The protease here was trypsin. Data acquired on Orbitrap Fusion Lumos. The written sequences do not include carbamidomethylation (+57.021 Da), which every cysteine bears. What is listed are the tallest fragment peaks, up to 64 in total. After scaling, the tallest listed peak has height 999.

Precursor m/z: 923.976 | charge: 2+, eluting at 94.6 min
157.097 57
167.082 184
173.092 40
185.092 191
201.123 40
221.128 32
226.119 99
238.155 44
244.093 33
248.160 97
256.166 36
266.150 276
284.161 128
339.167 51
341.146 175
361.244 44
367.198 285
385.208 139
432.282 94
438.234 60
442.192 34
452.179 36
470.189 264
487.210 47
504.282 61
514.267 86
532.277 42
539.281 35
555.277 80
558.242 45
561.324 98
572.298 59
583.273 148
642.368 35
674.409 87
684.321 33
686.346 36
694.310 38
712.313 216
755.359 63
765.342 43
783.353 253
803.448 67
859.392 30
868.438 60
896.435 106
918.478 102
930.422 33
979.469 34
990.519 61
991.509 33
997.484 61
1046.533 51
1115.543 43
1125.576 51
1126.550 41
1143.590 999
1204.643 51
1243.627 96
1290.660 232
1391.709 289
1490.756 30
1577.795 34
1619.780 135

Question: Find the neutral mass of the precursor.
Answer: 1845.937 Da, where the mass equals 2 times (m/z − 1.00728).

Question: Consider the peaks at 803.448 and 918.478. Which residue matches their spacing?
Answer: The residue matching the gap of 115.030 is aspartate (D), residue mass 115.027.

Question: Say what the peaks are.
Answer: y2 +TK (248.160); y3 +L (361.244); y4 +A (432.282); y5 +E (561.324); y6 +L (674.409); y7 +E (803.448); y8 +D (918.478); y9 +Q (1046.533); y10 +P (1143.590); y10^2+ (572.298); y11 +F (1290.660); y12 +T (1391.709); y14 +SV (1577.795); b2 +AT (173.092); y10-18 (1125.576); b4-18 (339.167); b5-18 (438.234); b6-18 (539.281); b7-18 (686.346); PSV-18 internal (266.150); PSV internal (284.161); PQD internal (341.146); TPSV internal (385.208); PQDE internal (470.189); PSVTF internal (532.277); PQDEL internal (583.273); PQDELE internal (712.313)

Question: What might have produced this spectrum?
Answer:
* ATPSVTFPQDELEALTK	confident
Looks chimeric with: IIGGDDATLGQYPWIAR/2 at m/z 923.48, with y5 (642.368); y8 (990.519); y10 (1204.643); y15 (1619.780)